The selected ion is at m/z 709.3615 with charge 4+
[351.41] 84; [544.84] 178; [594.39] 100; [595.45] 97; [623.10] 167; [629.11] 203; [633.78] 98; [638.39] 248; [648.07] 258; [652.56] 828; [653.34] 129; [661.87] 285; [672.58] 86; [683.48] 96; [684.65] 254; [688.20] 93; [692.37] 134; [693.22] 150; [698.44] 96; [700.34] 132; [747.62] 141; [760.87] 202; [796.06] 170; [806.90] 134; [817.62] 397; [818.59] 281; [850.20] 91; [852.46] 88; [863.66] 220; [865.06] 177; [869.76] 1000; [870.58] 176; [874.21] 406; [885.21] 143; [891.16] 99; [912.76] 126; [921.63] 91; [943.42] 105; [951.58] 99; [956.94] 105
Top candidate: VEGPPDKEVHLILYHWTHSFSSQK [confident]
Chemical formula: C131H192N34O37
Calculated monoisotopic mass: 2833.4188 Da
Error: -0.7 ppm
Matched intensity: 38%
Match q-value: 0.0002
Protein: Ganglioside-induced differentiation-associated protein 1 (Gdap1, O88741)
Protein positions: 16-39
Organism: Mus musculus
Measured neutral mass: 2833.417 Da
Matched peaks:
| m/z | ion |
|---|---|
| 869.76 | y22^3+ |
| 874.21 | y14^2+ |
| 817.62 | y13^2+ |
| 661.87 | y16^3+ |
| 760.87 | y12^2+ |
| 544.84 | b10^2+ |
| 796.06 | b14^2+ |
| 951.58 | b9 |
| 683.48 | y6 |
| 921.63 | y8 |
| 852.46 | b8 |

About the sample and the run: The sample was obtained from Mus musculus. Sample conditions: run type: fraction series; material: brain; extract: whole proteome, in-gel tryptic digest; fraction: 9. Peptides were generated by digestion with trypsin. Run on LTQ Orbitrap, fragmented with CID. MS2 resolution: low (0.5 m/z tolerance).